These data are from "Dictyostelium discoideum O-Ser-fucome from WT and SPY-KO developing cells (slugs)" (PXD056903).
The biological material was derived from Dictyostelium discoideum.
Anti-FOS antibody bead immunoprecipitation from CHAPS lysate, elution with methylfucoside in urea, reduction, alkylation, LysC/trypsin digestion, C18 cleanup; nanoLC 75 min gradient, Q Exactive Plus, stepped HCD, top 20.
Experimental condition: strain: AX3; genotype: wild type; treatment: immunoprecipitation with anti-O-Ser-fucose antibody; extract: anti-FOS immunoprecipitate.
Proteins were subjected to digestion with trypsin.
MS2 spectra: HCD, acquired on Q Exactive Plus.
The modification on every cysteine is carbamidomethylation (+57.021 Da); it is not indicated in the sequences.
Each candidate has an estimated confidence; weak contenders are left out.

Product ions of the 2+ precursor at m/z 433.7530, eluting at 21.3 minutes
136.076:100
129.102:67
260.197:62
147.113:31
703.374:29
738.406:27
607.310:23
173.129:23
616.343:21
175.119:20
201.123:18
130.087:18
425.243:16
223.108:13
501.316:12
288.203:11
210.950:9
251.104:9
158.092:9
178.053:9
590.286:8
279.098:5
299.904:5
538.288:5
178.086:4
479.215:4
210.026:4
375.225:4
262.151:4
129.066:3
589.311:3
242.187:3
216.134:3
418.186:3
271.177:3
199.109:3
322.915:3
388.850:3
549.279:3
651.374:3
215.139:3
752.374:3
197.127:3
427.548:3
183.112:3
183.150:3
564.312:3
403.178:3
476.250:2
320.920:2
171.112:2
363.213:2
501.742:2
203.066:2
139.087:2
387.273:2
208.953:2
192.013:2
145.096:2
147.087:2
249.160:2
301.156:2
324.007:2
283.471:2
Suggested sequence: KSLYDLK [very strong, 99%]
Modifications: none; Chemical formula: C40H67N9O12; Mass error: +0.6 ppm; Explained intensity: 70%; Backbone bonds with an ion: 6 of 6; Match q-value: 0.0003; From protein: Myosin-2 heavy chain (mhcA, P08799); Neutral mass: 865.491 Da; Order not shown by the fragments: none
What each peak is: 129.102 is y1-H2O, 130.087 is y1-NH3, 136.076 is immonium Y, 147.113 is y1, 173.129 is internal-SL-CO, 183.112 is internal-SL-H2O, 199.109 is b2-NH3, 201.123 is internal-SL, 216.134 is b2, 242.187 is y2-H2O, 251.104 is internal-YD-CO, 260.197 is y2, 279.098 is internal-YD, 375.225 is y3, 425.243 is parent-NH3++, 479.215 is internal-SLYD, 538.288 is y4, 590.286 is b5-NH3, 607.310 is b5, 651.374 is y5, 703.374 is b6-NH3, 738.406 is y6